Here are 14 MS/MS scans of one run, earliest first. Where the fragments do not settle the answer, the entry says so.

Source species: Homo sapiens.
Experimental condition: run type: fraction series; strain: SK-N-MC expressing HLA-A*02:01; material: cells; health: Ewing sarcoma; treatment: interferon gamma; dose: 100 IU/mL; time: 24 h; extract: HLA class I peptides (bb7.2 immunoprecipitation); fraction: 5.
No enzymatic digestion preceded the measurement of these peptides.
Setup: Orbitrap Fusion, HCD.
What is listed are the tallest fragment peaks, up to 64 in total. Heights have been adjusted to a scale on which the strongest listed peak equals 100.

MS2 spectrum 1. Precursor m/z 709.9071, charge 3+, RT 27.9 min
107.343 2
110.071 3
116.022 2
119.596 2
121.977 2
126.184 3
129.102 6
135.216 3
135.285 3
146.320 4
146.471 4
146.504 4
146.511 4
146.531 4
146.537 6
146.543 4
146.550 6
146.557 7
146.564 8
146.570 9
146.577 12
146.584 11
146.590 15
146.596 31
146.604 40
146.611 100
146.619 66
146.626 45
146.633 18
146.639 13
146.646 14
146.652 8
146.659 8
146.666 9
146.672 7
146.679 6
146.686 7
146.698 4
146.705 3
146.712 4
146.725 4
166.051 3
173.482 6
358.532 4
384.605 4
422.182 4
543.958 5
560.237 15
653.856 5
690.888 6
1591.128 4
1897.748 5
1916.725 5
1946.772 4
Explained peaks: nothing assigned
ID: no peptide assigned
Measured neutral mass: 2126.699 Da

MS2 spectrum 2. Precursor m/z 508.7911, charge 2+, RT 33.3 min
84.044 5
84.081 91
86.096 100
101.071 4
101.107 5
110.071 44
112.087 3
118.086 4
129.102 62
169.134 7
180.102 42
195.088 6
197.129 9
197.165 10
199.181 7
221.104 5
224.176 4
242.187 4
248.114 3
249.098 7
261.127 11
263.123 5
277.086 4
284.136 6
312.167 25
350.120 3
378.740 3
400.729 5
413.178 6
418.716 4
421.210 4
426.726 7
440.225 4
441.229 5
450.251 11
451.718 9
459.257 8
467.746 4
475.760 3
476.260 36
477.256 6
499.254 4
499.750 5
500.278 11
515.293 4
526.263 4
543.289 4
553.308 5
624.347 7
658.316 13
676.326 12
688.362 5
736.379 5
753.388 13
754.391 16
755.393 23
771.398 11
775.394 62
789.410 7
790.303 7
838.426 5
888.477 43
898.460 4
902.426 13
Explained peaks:
y1 118.086
y6 688.362
y7 775.394
y8 888.477
b2 242.187
b8(2+) 450.251
b2-H2O 224.176
a1 101.107
parent-NH3(2+) 500.278
imm(E-H2O) 84.044
imm(K-NH3) 84.081
imm(L/I) 86.096
imm(R-NH3) 112.087
ID: KLSGLERDV
Assignment confidence: 0.65
Alternatives: KLSGREIDV (0.20)
Measured neutral mass: 1015.568 Da
Probably mixed in: IM[Oxidation]EAIQHGV/2 at m/z 507.26, with b2 261.127, y3 312.167, y4 440.225, y5 553.308, y6 624.347, y7 753.388

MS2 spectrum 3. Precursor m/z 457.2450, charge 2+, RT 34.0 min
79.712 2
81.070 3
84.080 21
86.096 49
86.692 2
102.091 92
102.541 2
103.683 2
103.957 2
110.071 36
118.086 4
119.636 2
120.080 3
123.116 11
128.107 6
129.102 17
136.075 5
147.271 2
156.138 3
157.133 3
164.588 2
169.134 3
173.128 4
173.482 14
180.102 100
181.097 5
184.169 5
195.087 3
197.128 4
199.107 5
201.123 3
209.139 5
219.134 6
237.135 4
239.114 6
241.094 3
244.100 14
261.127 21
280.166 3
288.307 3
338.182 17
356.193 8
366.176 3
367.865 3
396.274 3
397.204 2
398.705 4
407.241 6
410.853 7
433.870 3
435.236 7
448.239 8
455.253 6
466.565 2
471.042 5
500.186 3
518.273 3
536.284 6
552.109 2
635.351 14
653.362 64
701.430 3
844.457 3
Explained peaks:
y1 118.086
y2 219.134
y3 356.193
y6 653.362
b2 261.127
b7(2+) 398.705
y2-H2O 201.123
y3-H2O 338.182
y6-H2O 635.351
b2-CH4SO 197.128
parent-H2O(2+) 448.239
int PTVH 435.236
int PTVHT 536.284
imm(L/I) 86.096
imm(H) 110.071
ID: IM[Oxidation]PTVHTV
Assignment confidence: 0.95
Calculated monoisotopic mass: 912.4739 Da; Precursor error: +1.7 ppm; Intensity explained: 38%; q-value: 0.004; Taxon: Homo sapiens; Measured neutral mass: 912.475 Da

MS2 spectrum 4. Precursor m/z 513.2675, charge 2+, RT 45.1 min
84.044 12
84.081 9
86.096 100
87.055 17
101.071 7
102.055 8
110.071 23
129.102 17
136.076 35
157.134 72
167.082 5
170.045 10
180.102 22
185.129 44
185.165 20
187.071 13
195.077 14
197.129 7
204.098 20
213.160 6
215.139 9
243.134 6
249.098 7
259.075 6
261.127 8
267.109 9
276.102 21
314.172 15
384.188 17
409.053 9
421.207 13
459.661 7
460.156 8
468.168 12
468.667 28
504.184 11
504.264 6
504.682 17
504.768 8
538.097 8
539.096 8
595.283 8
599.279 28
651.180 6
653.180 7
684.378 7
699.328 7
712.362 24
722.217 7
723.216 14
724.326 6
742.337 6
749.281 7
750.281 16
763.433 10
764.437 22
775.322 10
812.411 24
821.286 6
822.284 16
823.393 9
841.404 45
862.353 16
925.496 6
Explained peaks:
y3 384.188
y5 599.279
y6 712.362
y7 841.404
y7(2+) 421.207
b2 185.129
b3 314.172
y7-H2O 823.393
a2 157.134
parent-H2O(2+) 504.264
imm(E-H2O) 84.044
imm(L/I) 86.096
imm(Q) 101.071
imm(E) 102.055
imm(H) 110.071
parent-H2O(2+)+i 504.768
ID: ALELSQHEV
Assignment confidence: 0.80
Measured neutral mass: 1024.520 Da

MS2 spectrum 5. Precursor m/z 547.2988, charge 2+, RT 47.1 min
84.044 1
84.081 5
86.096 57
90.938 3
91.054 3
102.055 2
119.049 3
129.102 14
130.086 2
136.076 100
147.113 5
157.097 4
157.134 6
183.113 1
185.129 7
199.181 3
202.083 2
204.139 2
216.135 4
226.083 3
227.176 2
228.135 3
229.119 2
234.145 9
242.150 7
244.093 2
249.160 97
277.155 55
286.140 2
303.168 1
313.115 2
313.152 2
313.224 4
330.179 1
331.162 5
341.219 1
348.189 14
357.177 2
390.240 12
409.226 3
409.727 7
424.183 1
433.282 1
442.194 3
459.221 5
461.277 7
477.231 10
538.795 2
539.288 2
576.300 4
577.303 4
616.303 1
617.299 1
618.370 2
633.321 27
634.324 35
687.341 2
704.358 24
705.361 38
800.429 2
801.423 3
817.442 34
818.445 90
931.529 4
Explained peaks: nothing assigned
ID: unassigned
Measured neutral mass: 1092.583 Da

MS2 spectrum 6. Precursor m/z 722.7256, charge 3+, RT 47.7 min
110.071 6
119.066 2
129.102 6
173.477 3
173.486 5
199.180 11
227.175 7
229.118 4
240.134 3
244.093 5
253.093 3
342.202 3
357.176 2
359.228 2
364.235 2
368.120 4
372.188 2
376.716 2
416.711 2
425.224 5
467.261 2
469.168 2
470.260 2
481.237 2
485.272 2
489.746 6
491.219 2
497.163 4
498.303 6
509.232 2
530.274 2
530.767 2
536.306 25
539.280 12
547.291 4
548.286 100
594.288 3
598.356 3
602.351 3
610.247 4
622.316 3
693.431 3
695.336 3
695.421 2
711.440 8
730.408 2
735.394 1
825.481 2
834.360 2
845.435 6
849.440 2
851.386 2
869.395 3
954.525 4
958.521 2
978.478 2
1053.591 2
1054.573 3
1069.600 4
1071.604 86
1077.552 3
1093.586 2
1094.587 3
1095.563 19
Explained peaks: nothing assigned
ID: none found
Measured neutral mass: 2165.155 Da

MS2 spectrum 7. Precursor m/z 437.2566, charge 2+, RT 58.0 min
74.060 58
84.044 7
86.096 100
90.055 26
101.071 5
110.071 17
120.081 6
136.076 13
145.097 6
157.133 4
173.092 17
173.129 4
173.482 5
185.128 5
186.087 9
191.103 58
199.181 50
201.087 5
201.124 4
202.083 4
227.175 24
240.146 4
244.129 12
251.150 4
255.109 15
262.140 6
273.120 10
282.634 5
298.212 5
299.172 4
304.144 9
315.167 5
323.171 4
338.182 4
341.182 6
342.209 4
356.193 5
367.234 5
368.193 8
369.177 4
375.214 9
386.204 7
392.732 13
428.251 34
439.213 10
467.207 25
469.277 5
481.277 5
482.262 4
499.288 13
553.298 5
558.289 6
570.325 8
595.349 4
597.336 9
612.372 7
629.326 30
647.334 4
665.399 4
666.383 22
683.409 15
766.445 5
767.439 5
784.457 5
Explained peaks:
y1 90.055
y2 191.103
y3 262.140
y7 647.334
b2 227.175
b3 298.212
b5 499.288
b6 612.372
b7 683.409
b8 784.457
y2-H2O 173.092
y3-H2O 244.129
y6-H2O 558.289
y7-H2O 629.326
b5-H2O 481.277
b5-NH3 482.262
b6-NH3 595.349
b7-H2O 665.399
b7-NH3 666.383
b8-H2O 766.445
a2 199.181
parent-H2O(2+) 428.251
int IA-CO 157.133
int SL-CO 173.129
int IA 185.128
int AN 186.087
int SL 201.124
int NS 202.083
int ANS-H2O 255.109
int ANS 273.120
int IAN 299.172
int NSL 315.167
int IANS 386.204
imm(T) 74.060
imm(L/I) 86.096
ID: LIANSLATA
Assignment confidence: 0.95
Calculated monoisotopic mass: 872.4967 Da; Precursor error: +2.2 ppm; Intensity explained: 73%; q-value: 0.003; Taxon: Homo sapiens; Measured neutral mass: 872.499 Da
Probably mixed in: RM[Oxidation]YPFQIHSI/3 at m/z 436.56, with b2 304.144, y3 356.193, b3 467.207, y4 469.277, y5 597.336

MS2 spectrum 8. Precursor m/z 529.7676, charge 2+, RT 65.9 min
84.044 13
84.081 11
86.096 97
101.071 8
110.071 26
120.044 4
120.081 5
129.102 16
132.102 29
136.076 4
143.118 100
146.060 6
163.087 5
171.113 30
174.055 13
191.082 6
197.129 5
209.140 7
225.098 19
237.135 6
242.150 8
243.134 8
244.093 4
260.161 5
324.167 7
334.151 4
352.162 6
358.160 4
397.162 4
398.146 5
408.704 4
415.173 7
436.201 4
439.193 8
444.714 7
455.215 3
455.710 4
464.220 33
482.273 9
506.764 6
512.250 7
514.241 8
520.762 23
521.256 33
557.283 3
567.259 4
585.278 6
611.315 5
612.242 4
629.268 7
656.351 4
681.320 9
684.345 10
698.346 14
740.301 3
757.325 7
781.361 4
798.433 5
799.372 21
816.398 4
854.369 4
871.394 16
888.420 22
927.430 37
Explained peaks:
y1 132.102
y2 260.161
y7 888.420
b2 171.113
b3 242.150
b6 684.345
b7 799.372
b8 927.430
y2-NH3 243.134
y3-NH3 358.160
y7-NH3 871.394
b7-H2O 781.361
a2 143.118
a6 656.351
parent-H2O(2+) 520.762
parent-NH3(2+) 521.256
int DQ 244.093
int AQQW 514.241
imm(Q-NH3) 84.044
imm(L/I) 86.096
imm(Q) 101.071
ID: GLAQQWDQL
Assignment confidence: 0.80
Measured neutral mass: 1057.521 Da

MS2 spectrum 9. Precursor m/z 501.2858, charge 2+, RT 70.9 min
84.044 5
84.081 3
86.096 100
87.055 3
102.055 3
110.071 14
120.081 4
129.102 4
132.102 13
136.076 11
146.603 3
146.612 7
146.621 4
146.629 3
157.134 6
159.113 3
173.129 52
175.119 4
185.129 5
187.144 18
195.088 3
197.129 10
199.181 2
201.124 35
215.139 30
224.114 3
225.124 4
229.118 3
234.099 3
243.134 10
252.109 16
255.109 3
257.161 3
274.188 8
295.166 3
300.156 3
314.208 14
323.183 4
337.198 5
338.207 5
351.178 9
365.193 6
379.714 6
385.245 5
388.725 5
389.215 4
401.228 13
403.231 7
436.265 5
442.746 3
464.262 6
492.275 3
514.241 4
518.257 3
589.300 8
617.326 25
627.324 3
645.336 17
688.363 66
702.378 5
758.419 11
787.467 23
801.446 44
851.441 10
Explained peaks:
y1 175.119
y3 389.215
y4 518.257
y5 617.326
y6 688.363
y7 801.446
y7(2+) 401.228
b2 201.124
b3 314.208
b4 385.245
a2 173.129
parent-H2O(2+) 492.275
int IA-CO 157.134
int IA 185.129
int VE 229.118
int AVE 300.156
imm(E-H2O) 84.044
imm(L/I) 86.096
imm(E) 102.055
ID: LSIAVEVDR
Assignment confidence: 0.90
Calculated monoisotopic mass: 1000.5553 Da; Precursor error: +1.7 ppm; Intensity explained: 54%; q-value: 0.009; Taxon: Homo sapiens; Measured neutral mass: 1000.557 Da

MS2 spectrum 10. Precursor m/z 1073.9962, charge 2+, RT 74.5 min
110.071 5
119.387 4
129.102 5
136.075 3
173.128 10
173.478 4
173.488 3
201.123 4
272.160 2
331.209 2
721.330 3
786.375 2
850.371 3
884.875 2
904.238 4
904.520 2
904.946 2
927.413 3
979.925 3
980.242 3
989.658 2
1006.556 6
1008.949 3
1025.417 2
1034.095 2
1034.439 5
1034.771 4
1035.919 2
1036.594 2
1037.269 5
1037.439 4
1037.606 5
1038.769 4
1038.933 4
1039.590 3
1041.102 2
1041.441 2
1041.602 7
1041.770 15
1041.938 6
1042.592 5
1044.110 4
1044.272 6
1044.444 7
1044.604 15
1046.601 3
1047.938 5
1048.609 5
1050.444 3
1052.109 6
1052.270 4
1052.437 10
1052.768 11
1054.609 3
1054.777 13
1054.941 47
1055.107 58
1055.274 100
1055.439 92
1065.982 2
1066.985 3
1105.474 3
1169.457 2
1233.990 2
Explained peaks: nothing assigned
ID: no reliable match
Measured neutral mass: 2145.978 Da

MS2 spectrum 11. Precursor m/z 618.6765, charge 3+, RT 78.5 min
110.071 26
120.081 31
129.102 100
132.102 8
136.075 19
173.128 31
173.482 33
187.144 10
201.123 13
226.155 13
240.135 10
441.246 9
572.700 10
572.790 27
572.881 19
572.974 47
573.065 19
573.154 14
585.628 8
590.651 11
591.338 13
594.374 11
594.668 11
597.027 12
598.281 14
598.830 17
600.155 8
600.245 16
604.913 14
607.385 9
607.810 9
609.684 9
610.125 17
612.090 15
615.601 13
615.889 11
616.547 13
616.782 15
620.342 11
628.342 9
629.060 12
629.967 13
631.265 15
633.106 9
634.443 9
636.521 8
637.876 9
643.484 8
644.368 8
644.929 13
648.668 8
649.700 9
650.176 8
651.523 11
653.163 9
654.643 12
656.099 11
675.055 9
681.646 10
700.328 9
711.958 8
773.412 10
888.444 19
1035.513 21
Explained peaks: nothing assigned
ID: no reliable match
Measured neutral mass: 1853.008 Da

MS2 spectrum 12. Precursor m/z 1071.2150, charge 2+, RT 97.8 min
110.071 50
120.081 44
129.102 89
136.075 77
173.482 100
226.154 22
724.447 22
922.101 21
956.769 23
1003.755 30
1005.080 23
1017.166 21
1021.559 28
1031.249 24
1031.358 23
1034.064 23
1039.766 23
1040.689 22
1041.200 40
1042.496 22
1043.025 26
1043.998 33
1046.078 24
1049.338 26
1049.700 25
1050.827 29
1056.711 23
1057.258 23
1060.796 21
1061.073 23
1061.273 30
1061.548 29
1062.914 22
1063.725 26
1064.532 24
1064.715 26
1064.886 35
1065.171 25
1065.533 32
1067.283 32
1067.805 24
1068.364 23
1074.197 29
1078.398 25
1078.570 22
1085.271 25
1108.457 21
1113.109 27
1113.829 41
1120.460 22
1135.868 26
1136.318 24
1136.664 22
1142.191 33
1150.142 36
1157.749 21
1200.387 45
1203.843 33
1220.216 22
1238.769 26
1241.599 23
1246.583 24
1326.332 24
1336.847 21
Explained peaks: nothing assigned
ID: none found
Measured neutral mass: 2140.415 Da

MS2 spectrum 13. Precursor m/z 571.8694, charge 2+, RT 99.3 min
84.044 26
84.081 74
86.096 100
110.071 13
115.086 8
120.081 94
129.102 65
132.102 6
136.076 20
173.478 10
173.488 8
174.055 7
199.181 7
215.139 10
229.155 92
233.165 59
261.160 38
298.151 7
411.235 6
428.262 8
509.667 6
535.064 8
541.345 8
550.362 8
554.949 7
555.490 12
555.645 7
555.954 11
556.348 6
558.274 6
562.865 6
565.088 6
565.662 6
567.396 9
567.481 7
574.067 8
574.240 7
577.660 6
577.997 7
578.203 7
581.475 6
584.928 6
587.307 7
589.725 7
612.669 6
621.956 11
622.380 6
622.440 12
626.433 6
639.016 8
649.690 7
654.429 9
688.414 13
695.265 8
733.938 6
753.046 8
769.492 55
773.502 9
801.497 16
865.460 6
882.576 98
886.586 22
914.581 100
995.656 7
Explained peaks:
y1 132.102
y2 229.155
y7 769.492
y8 882.576
y9 995.656
b2 261.160
b8 914.581
a2 233.165
a8 886.586
parent-H2O(2+) 562.865
int IT 215.139
imm(L/I) 86.096
imm(F) 120.081
ID: FILGITIRPL
Assignment confidence: 0.85
Calculated monoisotopic mass: 1141.7223 Da; Precursor error: +1.7 ppm; Intensity explained: 55%; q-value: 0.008; Taxon: Homo sapiens; Measured neutral mass: 1141.724 Da

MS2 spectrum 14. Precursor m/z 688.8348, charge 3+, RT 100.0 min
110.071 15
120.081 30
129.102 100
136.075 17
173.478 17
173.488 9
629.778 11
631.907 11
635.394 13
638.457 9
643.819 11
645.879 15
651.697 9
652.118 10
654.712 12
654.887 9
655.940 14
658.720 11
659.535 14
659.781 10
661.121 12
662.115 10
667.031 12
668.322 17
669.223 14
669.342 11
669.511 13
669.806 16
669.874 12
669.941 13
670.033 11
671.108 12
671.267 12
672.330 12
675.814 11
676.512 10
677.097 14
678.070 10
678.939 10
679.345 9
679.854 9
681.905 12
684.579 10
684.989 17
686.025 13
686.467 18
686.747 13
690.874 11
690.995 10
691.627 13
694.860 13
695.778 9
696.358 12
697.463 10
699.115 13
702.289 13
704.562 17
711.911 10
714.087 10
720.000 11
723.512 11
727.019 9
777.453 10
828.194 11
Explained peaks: nothing assigned
ID: unassigned
Measured neutral mass: 2063.483 Da